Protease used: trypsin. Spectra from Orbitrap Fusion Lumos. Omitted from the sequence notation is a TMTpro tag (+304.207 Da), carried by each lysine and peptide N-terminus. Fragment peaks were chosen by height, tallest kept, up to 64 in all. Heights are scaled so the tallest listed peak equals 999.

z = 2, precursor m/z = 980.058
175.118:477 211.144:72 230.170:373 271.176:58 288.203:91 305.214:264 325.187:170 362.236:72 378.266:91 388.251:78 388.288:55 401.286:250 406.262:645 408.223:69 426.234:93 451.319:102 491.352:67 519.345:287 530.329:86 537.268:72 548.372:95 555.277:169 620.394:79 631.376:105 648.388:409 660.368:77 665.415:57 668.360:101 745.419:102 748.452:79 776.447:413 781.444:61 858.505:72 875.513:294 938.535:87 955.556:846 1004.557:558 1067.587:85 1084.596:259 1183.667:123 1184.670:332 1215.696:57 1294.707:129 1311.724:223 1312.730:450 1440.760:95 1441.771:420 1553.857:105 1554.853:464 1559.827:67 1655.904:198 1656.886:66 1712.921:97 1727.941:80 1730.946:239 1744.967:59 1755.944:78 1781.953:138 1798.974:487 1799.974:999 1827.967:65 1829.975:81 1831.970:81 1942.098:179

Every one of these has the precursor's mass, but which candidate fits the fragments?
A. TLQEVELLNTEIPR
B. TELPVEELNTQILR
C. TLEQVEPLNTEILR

TLEQVEPLNTEILR, labeled C. For the b and y ions, the match counts are 12 for A, 8 for B and 19 for C.

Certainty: 0.99
Labelled peaks:
y1: 175.118
y2: 288.203
y3: 401.286
y4: 530.329
y5: 631.376
y6: 745.419
y7: 858.505
y8: 955.556
y9: 1084.596
y10: 1183.667
y11: 1311.724
y12: 1440.760
y13: 1553.857
b1: 406.262
b2: 519.345
b3: 648.388
b4: 776.447
b5: 875.513
b6: 1004.557
y2-17: 271.176
y8-17: 938.535
y11-17: 1294.707
a1: 378.266
a2: 491.352
a3: 620.394
a4: 748.452
int. PL: 211.144
int. PLN: 325.187
int. PLNT: 426.234
int. PLNTE: 555.277
int. PLNTEI: 668.360
tag ion: 305.214